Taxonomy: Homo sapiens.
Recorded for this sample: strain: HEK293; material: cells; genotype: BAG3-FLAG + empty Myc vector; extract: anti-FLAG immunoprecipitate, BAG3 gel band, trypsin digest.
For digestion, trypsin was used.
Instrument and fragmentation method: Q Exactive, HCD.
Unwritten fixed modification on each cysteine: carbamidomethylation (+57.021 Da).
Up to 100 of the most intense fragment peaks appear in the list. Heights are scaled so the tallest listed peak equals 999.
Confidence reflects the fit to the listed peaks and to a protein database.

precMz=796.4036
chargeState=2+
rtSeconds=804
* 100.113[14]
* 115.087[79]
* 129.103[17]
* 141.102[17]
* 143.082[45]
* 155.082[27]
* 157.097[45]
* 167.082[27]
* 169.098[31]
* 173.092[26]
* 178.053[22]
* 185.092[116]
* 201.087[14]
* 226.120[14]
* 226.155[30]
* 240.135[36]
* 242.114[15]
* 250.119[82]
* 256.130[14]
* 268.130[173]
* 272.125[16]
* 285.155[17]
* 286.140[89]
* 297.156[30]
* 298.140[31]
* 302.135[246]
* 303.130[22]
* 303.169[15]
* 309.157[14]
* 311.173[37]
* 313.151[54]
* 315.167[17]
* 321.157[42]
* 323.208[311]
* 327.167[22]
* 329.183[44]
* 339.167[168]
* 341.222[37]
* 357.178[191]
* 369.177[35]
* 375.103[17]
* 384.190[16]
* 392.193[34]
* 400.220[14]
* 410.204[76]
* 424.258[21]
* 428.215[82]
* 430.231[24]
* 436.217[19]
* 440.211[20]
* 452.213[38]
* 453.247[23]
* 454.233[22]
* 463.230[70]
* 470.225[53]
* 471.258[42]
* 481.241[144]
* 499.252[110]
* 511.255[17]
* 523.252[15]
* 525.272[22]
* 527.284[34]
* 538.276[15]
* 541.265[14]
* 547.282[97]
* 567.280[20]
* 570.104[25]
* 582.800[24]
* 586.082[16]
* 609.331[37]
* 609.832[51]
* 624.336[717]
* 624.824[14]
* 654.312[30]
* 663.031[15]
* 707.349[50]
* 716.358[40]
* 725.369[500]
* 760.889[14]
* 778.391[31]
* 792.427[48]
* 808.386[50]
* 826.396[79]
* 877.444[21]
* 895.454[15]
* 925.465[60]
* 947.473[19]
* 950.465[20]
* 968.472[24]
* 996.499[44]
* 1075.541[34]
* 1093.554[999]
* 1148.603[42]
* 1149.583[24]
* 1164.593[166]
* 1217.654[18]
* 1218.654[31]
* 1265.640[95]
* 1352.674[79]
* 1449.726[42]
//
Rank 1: AAPSTAPAEATPPKPGE - 99%
Elemental formula: C69H110N18O25
Monoisotopic mass: 1590.7890 Da
Precursor error: +2.3 ppm
Backbone bonds with an ion: 12 of 16
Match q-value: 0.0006
Observed mass: 1590.793 Da
Specificity: one end was not made by the enzyme
Peak labels: {"115.087": "a2", "141.102": "internal AP-CO", "143.082": "b2", "155.082": "internal PG", "157.097": "internal PS-CO", "167.082": "internal PS-H2O", "169.098": "internal AP", "173.092": "internal TA", "185.092": "internal PS", "201.087": "internal AE", "226.155": "internal PK", "240.135": "b3", "256.130": "internal APS", "268.130": "internal PST-H2O", "272.125": "internal AEA", "286.140": "internal PST", "298.140": "internal PAE", "302.135": "y3", "309.157": "b4-H2O", "323.208": "internal PPK", "327.167": "b4", "357.178": "internal APST", "369.177": "internal APAE", "400.220": "a5", "410.204": "b5-H2O", "424.258": "internal TPPK", "428.215": "b5", "430.231": "y4", "454.233": "y9-H2O 2+", "470.225": "internal PAEAT", "471.258": "a6", "481.241": "b6-H2O", "499.252": "b6", "527.284": "y5", "538.276": "y11-H2O 2+", "547.282": "y11 2+", "567.280": "internal PAEATP", "582.800": "y12 2+", "624.336": "y6", "716.358": "y15-H2O 2+", "760.889": "y16 2+", "925.465": "y9", "950.465": "b11-H2O", "968.472": "b11", "996.499": "y10", "1075.541": "y11-H2O", "1093.554": "y11", "1164.593": "y12", "1265.640": "y13", "1352.674": "y14", "1449.726": "y15"}